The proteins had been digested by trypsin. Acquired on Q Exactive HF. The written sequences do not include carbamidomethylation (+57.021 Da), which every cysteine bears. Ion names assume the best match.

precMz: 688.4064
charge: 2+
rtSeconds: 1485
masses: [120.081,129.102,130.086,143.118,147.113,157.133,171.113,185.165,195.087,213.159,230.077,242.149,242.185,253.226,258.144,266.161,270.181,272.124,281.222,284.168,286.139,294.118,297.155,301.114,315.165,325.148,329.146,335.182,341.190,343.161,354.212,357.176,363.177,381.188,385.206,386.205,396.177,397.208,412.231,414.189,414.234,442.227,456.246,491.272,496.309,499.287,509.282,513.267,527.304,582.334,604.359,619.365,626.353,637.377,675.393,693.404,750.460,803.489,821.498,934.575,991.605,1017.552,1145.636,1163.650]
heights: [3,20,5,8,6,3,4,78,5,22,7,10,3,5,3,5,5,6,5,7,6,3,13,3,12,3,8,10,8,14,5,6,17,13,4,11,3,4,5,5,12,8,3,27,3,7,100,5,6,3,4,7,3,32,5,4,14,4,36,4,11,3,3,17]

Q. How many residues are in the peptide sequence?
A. Number of residues: 14.

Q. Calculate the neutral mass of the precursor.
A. Evaluating 2 × (m/z − 1.00728) gives 1374.798 Da.

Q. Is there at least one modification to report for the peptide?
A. Nope.

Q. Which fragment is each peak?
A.
- 147.113: y1
- 284.168: y2
- 341.190: y3
- 412.231: y4
- 509.282: y5
- 637.377: y6
- 750.460: y7
- 821.498: y8
- 934.575: y9
- 991.605: y10
- 496.309: y10^2
- 1163.650: y12
- 582.334: y12^2
- 213.159: b2
- 270.181: b3
- 385.206: b4
- 442.227: b5
- 626.353: b7
- 129.102: y1-H2O
- 130.086: y1-NH3
- 266.161: y2-H2O
- 1145.636: y12-H2O
- 185.165: a2
- 242.185: a3
- 414.234: a5
- 143.118: int(GI-CO)
- 171.113: int(GI)
- 195.087: int(GH)
- 230.077: int(GDG)
- 242.149: int(GIA)
- 272.124: int(VGD)
- 286.139: int(DGI)
- 329.146: int(VGDG)
- 343.161: int(GDGI)
- 354.212: int(KPAG)
- 357.176: int(DGIA)
- 363.177: int(PAGH)

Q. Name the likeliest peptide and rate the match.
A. IVGDGIAIKPAGHK (0.99)

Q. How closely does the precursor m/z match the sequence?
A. The theoretical m/z is 688.4064, which gives an error of -0.1 ppm.

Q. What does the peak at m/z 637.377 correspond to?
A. m/z 637.377 = y6; the last 6 residues (KPAGHK), charge 1+.

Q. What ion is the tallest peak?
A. It is y5 at m/z 509.282: the last 5 residues (PAGHK), charge 1+.